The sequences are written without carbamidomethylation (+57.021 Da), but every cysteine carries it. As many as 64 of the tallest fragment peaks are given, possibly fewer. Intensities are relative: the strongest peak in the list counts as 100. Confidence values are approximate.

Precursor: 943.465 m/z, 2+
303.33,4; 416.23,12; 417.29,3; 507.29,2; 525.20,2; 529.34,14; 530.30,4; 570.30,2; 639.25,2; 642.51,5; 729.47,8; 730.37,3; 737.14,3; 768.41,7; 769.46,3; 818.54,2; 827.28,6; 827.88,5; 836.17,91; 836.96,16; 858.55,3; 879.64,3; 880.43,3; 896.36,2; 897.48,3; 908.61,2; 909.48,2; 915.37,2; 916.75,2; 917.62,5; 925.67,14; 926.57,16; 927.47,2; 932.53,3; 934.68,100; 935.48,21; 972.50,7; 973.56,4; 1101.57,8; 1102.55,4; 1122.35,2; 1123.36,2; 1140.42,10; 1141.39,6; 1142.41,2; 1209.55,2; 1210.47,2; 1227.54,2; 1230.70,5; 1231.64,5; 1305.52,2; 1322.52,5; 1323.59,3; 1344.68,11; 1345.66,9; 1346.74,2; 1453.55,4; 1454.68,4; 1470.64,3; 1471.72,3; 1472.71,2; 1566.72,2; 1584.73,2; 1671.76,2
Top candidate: QSPTQNEENESLLLQR (99%)
Chemical formula: C77H128N24O31 | Matched intensity: 71% | Bond coverage: 12 of 15 | Measured neutral mass: 1884.915 Da
Peak annotations:
303.33,4 <y_2>; 416.23,12 <y_3>; 417.29,3 <y_3 isotope>; 507.29,2 <unknown>; 525.20,2 <b_5-NH3>; 529.34,14 <y_4>; 530.30,4 <y_4 isotope>; 570.30,2 <unknown>; 639.25,2 <b_6-NH3>; 642.51,5 <y_5>; 729.47,8 <y_6>; 730.37,3 <y_6 isotope>; 737.14,3 <unknown>; 768.41,7 <b_7-NH3>; 769.46,3 <b_7-NH3 isotope>; 818.54,2 <unknown>; 827.28,6 <unknown>; 827.88,5 <unknown>; 836.17,91 <y_14++>; 836.96,16 <unknown>; 858.55,3 <y_7>; 879.64,3 <y_15++>; 880.43,3 <unknown>; 896.36,2 <b_8-H2O>; 897.48,3 <b_8-NH3>; 908.61,2 <unknown>; 909.48,2 <unknown>; 915.37,2 <unknown>; 916.75,2 <unknown>; 917.62,5 <unknown>; 925.67,14 <unknown>; 926.57,16 <unknown>; 927.47,2 <unknown>; 932.53,3 <unknown>; 934.68,100 <p-H2O++>; 935.48,21 <unknown>; 972.50,7 <y_8>; 973.56,4 <y_8 isotope>; 1101.57,8 <y_9>; 1102.55,4 <y_9 isotope>; 1122.35,2 <unknown>; 1123.36,2 <unknown>; 1140.42,10 <b_10-NH3>; 1141.39,6 <b_10-NH3 isotope>; 1142.41,2 <unknown>; 1209.55,2 <unknown>; 1210.47,2 <unknown>; 1227.54,2 <unknown>; 1230.70,5 <y_10>; 1231.64,5 <y_10 isotope>; 1305.52,2 <unknown>; 1322.52,5 <unknown>; 1323.59,3 <unknown>; 1344.68,11 <y_11>; 1345.66,9 <y_11 isotope>; 1346.74,2 <unknown>; 1453.55,4 <b_13-NH3>; 1454.68,4 <unknown>; 1470.64,3 <b_13>; 1471.72,3 <b_13 isotope>; 1472.71,2 <unknown>; 1566.72,2 <b_14-NH3>; 1584.73,2 <unknown>; 1671.76,2 <unknown>

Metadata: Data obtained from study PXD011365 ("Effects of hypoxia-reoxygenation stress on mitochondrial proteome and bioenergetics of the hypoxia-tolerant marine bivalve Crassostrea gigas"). The sample originates from Magallana gigas. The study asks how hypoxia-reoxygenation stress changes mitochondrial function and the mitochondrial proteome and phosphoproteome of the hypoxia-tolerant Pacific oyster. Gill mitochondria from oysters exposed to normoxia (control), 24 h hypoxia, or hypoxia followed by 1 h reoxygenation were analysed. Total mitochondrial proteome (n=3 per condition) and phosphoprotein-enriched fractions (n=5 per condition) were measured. Sample details: material: gill mitochondria; extract: phosphoprotein-enriched mitochondrial proteins. Digestion was done with trypsin. Fragment tolerance: 0.5 m/z.